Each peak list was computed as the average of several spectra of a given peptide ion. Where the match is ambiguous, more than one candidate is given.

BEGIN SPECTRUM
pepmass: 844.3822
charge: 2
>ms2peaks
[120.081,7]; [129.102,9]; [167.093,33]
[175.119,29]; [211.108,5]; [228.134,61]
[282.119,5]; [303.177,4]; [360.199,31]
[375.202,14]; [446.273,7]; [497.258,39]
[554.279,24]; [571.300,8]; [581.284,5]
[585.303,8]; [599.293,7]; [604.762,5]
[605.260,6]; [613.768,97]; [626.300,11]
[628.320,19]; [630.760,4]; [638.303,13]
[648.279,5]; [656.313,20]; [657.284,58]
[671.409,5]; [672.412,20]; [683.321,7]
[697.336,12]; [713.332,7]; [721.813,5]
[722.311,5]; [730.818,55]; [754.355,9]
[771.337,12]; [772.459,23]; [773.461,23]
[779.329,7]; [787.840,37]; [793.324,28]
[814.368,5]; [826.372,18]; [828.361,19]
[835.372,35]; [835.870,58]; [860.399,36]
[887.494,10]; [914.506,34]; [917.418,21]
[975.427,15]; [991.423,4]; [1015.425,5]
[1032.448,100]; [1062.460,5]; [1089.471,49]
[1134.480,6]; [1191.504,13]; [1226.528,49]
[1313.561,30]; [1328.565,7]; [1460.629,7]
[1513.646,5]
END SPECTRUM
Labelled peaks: 120.081 [Imm-F], 175.119 [y1], 211.108 [b2-NH3], 228.134 [b2], 282.119 [SHG internal], 303.177 [y2], 360.199 [y3], 375.202 [b3], 497.258 [y4], 571.300 [a5], 581.284 [b5-H2O], 599.293 [b5], 604.762 [y10-H2O++], 605.260 [y10-NH3++], 613.768 [y10++], 626.300 [y5], 628.320 [a6], 638.303 [b6-H2O], 648.279 [y11-H2O++], 656.313 [b6], 657.284 [y11++], 697.336 [y6], 721.813 [y12-H2O++], 722.311 [y12-NH3++], 730.818 [y12++], 771.337 [b7], 779.329 [y13-NH3++], 787.840 [y13++], 835.372 [prec-H2O++], 835.870 [prec-NH3++], 917.418 [y7], 991.423 [b8], 1015.425 [y8-NH3], 1032.448 [y8], 1062.460 [b9], 1089.471 [y9], 1191.504 [b10], 1226.528 [y10], 1313.561 [y11], 1328.565 [b11], 1460.629 [y12], 1513.646 [b13]
Peptide matches:
1. LNFSHGDY(+57.02)AEHGQR, probability 0.99
PTMs: carbamidomethylation on Y8; Chemical formula: C72H102N24O24; Monoisotopic mass: 1686.7499 Da; Explained intensity: 74%; Cleavages seen: 13 of 13; From protein: Pyruvate kinase I (pykF, P0AD61); Location: 33-46; Protein's organism: Escherichia coli

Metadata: The sample originates from Escherichia coli. The method of fragmentation was HCD.